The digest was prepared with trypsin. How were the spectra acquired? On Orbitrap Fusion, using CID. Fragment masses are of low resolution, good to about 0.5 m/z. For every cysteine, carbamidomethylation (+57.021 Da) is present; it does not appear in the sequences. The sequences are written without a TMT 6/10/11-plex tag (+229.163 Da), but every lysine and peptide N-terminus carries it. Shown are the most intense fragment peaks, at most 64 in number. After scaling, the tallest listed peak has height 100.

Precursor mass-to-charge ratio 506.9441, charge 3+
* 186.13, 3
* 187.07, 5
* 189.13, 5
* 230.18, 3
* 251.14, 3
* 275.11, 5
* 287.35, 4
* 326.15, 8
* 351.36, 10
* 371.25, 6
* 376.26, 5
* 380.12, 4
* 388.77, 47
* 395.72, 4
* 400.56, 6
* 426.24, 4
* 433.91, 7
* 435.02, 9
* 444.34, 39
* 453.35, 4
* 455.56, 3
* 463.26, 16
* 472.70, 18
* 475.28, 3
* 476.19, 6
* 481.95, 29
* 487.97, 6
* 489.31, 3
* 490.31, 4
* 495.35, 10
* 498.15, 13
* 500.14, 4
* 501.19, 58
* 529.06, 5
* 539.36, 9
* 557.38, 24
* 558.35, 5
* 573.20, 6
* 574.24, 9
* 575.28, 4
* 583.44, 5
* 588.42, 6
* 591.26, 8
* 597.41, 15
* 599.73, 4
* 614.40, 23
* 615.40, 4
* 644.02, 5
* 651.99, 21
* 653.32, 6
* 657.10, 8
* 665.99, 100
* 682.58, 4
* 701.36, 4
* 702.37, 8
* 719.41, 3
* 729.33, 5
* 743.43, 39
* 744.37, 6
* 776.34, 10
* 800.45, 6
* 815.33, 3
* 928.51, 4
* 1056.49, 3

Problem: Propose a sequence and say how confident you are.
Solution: LTIGEGQQHHLG
ID confidence: almost certain, 99%

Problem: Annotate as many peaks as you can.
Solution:
189.13  y2
326.15  y3
388.77  y7++
426.24  b2-H2O
444.34  b2 or b10+++
453.35  y8++
463.26  y4
472.70  y9-H2O++
481.95  y9++ or b11+++
501.19  prec-H2O+++
539.36  b3-H2O
557.38  b3
558.35  b3 isotope
574.24  y5-NH3
575.28  y5-NH3 isotope
591.26  y5
597.41  b9++
614.40  b4
615.40  b4 isotope
657.10  b10-H2O++
665.99  b10++
719.41  y6
743.43  b5
744.37  b5 isotope
776.34  y7
800.45  b6
928.51  b7
1056.49  b8

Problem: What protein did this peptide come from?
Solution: Fibrinogen gamma chain (FGG, P02679), residues 418 to 429.

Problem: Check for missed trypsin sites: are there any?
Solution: Count: 0.

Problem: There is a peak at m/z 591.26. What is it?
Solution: The peak at m/z 591.26 is the ion y5, which here means the last 5 residues (QHHLG), charge 1+.